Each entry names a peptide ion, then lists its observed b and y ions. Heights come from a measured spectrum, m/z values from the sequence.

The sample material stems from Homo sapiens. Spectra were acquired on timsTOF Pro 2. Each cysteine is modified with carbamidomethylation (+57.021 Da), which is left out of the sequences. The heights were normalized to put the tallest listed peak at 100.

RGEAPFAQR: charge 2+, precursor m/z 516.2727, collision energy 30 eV
414.210 (I=56) b4
618.336 (I=43) y5
658.331 (I=100) b6
689.373 (I=52) y6
729.368 (I=77) b7
857.426 (I=27) b8
875.437 (I=36) y8

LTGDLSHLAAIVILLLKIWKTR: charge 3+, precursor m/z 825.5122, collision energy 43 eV
416.264 (I=28) y6^2
709.424 (I=100) b14^2
724.362 (I=60) b7
831.520 (I=43) y6
944.604 (I=44) y7
1044.675 (I=42) y18^2
1057.688 (I=26) y8
1092.605 (I=46) b11
1283.856 (I=86) y10

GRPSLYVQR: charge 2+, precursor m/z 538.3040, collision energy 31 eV
511.299 (I=29) b5
565.309 (I=45) y4
765.425 (I=34) y6
773.430 (I=38) b7
862.478 (I=100) y7

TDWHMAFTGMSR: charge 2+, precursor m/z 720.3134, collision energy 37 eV
217.082 (I=95) b2
393.191 (I=58) y3
403.161 (I=43) b3
450.213 (I=75) y4
540.220 (I=88) b4
551.261 (I=47) y5
671.261 (I=100) b5
698.329 (I=67) y6
742.298 (I=69) b6
769.366 (I=100) y7
900.407 (I=54) y8
990.414 (I=27) b8
1037.466 (I=36) y9
1178.476 (I=40) b10
1223.545 (I=50) y10

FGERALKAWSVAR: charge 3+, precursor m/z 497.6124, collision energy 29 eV
309.672 (I=69) y5^2
345.224 (I=49) y3
401.732 (I=65) b7^2
409.238 (I=42) y7^2
432.257 (I=99) y4
437.251 (I=63) b8^2
490.241 (I=27) b4
561.278 (I=19) b5
573.806 (I=58) b10^2
579.349 (I=54) y10^2
618.336 (I=100) y5
658.859 (I=49) b12^2
672.381 (I=41) y12^2
674.362 (I=85) b6
689.373 (I=49) y6
802.457 (I=68) b7
817.468 (I=50) y7
873.494 (I=20) b8

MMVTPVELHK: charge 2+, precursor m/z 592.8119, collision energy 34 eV
263.088 (I=100) b2
362.157 (I=53) b3
397.256 (I=29) y3
463.204 (I=24) b4
526.298 (I=39) y4
625.367 (I=40) y5
722.420 (I=37) y6
823.467 (I=39) y7
922.536 (I=26) y8
1053.576 (I=37) y9

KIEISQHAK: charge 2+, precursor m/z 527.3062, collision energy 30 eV
218.150 (I=37) y2
355.209 (I=63) y3
371.229 (I=27) b3
483.267 (I=42) y4
484.313 (I=29) b4
570.299 (I=21) y5
571.345 (I=12) b5
683.383 (I=90) y6
699.404 (I=36) b6
812.426 (I=100) y7
836.462 (I=39) b7
907.500 (I=21) b8
925.510 (I=42) y8

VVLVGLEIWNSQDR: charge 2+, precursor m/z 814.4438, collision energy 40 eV
505.237 (I=100) y4
581.402 (I=53) b6
805.359 (I=24) y6
823.529 (I=56) b8
1009.608 (I=70) b9
1047.485 (I=94) y8
1217.591 (I=99) y10

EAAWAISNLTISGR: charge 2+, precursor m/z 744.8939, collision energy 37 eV
319.172 (I=56) y3
432.257 (I=48) y4
458.203 (I=23) b4
529.241 (I=57) b5
533.304 (I=67) y5
642.325 (I=20) b6
646.388 (I=21) y6
760.431 (I=26) y7
847.463 (I=87) y8
956.484 (I=4) b9
960.547 (I=100) y9
1031.584 (I=53) y10
1057.531 (I=35) b10
1217.664 (I=28) y11
1288.701 (I=22) y12

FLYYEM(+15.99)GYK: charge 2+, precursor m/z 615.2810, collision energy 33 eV
261.160 (I=51) b2
424.223 (I=14) b3
514.233 (I=13) y4
643.276 (I=100) y5
806.339 (I=63) y6
969.402 (I=95) y7
1082.486 (I=26) y8
1083.449 (I=22) b8

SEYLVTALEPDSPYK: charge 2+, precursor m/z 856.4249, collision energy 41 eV
407.229 (I=92) y3
493.229 (I=52) b4
494.261 (I=32) y4
706.341 (I=55) y6
835.383 (I=97) y7
948.467 (I=19) y8
1019.504 (I=47) y9
1120.552 (I=53) y10
1219.620 (I=100) y11

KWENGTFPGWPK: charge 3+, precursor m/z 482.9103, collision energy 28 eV
292.663 (I=100) y5^2
444.224 (I=60) b3
558.267 (I=48) b4
584.319 (I=71) y5
615.289 (I=11) b5
716.336 (I=70) b6

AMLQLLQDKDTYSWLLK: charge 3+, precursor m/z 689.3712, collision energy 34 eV
203.085 (I=54) b2
316.169 (I=52) b3
444.228 (I=70) b4
513.269 (I=65) y8^2
559.360 (I=70) y4
577.316 (I=88) y9^2
646.392 (I=40) y5
698.859 (I=46) y11^2
754.377 (I=68) b13^2
755.401 (I=58) y12^2
809.456 (I=81) y6
811.943 (I=80) y13^2
875.972 (I=92) y14^2
910.503 (I=6) y7
932.514 (I=100) y15^2
998.035 (I=40) y16^2
1268.652 (I=74) y10